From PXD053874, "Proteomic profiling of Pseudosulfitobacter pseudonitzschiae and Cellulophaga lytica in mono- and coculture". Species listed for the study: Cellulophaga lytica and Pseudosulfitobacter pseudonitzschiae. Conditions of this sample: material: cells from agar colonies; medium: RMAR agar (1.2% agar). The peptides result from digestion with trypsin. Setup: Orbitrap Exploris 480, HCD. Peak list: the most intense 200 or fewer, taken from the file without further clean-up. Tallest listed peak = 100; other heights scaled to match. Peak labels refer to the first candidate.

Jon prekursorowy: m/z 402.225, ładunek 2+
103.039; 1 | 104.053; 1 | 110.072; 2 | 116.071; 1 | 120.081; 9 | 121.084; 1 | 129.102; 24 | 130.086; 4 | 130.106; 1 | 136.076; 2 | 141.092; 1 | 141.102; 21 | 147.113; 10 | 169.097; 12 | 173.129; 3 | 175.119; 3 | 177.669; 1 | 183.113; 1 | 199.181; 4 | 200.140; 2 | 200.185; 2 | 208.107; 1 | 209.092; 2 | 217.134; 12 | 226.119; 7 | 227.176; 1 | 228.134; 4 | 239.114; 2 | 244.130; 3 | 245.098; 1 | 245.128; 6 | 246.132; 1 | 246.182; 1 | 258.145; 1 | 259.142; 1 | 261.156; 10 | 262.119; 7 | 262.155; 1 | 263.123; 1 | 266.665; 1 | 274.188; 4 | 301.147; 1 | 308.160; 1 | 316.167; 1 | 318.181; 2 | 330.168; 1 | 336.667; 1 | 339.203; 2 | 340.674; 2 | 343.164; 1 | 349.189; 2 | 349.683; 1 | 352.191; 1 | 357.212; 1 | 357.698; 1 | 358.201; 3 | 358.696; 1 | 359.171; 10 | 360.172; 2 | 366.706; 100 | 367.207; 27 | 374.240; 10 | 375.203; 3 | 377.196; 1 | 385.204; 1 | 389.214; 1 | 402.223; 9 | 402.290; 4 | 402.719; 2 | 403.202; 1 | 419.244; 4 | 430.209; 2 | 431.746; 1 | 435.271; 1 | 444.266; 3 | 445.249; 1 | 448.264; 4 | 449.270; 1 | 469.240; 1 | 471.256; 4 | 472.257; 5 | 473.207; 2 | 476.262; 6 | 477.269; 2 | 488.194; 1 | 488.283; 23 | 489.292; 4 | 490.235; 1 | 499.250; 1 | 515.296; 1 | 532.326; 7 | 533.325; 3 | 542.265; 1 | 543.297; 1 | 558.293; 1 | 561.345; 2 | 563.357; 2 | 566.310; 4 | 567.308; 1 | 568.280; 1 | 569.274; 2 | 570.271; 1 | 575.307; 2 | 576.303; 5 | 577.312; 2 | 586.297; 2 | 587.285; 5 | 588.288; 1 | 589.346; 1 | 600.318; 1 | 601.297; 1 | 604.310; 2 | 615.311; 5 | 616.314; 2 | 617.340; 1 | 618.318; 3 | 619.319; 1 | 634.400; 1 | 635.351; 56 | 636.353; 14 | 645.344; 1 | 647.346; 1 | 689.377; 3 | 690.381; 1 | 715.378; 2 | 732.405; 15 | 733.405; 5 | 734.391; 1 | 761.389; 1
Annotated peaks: y1 at 147.113 | y2 at 261.156 | y3 at 374.240 | y4 at 488.283 | y5 at 635.351 | y5^2 at 318.181 | y6 at 732.405 | y6^2 at 366.706 | b2 at 169.097 | b3 at 316.167 | b4 at 430.209 | b5 at 543.297 | y1-H2O at 129.102 | y1-NH3 at 130.086 | y2-NH3 at 244.130 | y3-NH3 at 357.212 | y4-NH3 at 471.256 | y6-NH3 at 715.378 | a2 at 141.102 | a5 at 515.296 | parent^2 at 402.223 | int(NL-CO) at 200.140 | int(PF-CO) at 217.134 | int(NL) at 228.134 | int(PF) at 245.128 | int(FN) at 262.119 | int(PFN) at 359.171 | int(FNL) at 375.203 | int(PFNL) at 472.257 | int(PFNLN) at 586.297 | immonium F at 120.081 | immonium F isotope at 121.084 | y1-H2O isotope at 130.106 | int(PF) isotope at 246.132 | int(FN) isotope at 263.123 | int(PFN) isotope at 360.172 | y6^2 isotope at 367.207 | y5 isotope at 636.353 | y6 isotope at 733.405
Possible sequences: {"APFNLNK": "confident"}
Mods: none | Formula: C37H58N10O10 | Calculated mass: 802.4337 Da | Cleavages seen: 6 of 6 | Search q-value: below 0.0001 | Protein's organism: Cellulophaga lytica | Order not shown by the fragments: none